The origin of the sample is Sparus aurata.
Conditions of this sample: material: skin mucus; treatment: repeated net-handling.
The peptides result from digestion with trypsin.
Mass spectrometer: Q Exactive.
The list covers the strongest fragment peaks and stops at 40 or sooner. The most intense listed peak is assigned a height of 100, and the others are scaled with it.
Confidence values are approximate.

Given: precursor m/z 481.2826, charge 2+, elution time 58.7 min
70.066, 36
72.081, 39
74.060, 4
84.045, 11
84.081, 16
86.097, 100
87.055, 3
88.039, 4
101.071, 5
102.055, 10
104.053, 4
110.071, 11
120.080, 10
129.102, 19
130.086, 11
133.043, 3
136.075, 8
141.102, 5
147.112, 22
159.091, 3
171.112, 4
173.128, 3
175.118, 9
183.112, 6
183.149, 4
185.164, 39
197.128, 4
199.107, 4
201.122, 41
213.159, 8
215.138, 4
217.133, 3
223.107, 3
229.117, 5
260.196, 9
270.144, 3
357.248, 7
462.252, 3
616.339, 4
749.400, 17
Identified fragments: 147.112 -> y1 +K | 260.196 -> y2 +L | 462.252 -> y4 +SD | 749.400 -> y7 +SSL | 213.159 -> b2 +LV | 129.102 -> y1-18 | 130.086 -> y1-17 | 185.164 -> a2 | 173.128 -> SL-28 internal | 183.112 -> SL-18 internal | 201.122 -> SL internal | 229.117 -> DL internal | 72.081 -> imm(V) | 84.081 -> imm(K-17) | 86.097 -> imm(L/I) | 88.039 -> imm(D)
Best candidate: LVSSLSDLK (very strong, 99%)
PTMs: none; Molecular formula: C42H76N10O15; Calculated monoisotopic mass: 960.5492 Da; Error: +1.5 ppm; Backbone bonds with an ion: 4 of 8; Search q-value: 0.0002; From protein: Hydroxymethylglutaryl-CoA synthase (HMGCS1, A0A671Y364); Residues: 402-410; Measured neutral mass: 960.551 Da; Order not shown by the fragments: L1-V2, S3-L5, S6-D7